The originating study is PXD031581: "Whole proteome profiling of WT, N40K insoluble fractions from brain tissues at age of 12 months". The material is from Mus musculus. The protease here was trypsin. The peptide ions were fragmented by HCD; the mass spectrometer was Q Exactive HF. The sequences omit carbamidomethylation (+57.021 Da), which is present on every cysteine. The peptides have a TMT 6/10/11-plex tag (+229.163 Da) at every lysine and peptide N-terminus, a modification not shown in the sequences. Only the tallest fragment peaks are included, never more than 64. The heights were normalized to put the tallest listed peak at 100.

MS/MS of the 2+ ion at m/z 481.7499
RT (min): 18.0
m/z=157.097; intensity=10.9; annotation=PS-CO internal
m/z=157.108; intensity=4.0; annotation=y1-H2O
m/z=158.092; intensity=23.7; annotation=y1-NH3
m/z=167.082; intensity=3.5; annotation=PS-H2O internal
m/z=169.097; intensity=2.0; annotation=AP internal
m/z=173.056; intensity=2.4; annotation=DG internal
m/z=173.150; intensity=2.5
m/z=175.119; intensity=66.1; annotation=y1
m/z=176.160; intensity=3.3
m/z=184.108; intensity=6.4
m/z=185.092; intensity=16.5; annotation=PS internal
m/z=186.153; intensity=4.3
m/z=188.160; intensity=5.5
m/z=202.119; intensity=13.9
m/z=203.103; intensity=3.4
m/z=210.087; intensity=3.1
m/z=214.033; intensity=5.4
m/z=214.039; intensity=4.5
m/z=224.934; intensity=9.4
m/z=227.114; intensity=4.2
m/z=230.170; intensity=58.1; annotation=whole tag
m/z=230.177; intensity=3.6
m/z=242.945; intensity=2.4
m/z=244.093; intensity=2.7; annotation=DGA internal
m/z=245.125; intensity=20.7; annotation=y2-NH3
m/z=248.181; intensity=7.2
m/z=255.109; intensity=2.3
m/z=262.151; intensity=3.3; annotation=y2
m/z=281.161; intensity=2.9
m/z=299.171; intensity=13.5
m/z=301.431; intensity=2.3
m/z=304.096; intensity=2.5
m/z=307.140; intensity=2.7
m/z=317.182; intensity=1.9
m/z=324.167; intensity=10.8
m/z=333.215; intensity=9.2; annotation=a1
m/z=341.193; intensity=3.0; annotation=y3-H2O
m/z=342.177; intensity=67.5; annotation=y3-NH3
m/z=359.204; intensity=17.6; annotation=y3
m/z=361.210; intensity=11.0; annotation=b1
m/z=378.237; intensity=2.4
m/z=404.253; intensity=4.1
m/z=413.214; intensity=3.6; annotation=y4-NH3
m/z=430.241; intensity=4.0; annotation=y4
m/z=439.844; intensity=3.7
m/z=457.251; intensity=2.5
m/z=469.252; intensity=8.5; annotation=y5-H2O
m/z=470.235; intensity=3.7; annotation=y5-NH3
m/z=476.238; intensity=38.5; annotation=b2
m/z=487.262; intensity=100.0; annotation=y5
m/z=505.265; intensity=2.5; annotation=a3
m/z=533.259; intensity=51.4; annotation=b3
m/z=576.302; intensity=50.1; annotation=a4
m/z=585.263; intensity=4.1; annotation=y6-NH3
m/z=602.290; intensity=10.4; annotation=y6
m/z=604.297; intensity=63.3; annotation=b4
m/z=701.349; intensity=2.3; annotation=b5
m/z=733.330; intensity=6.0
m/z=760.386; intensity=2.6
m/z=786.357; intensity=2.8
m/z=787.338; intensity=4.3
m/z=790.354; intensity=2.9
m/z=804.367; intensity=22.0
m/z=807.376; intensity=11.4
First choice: MDGAPSR
Probability: 99%
Could also be: none found
Theoretical neutral mass: 961.4854 Da
Share of listed intensity explained: 78%
Bonds covered: 6 of 6
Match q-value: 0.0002
Taxon: Mus musculus
Neutral mass: 961.485 Da
Order not shown by the fragments: none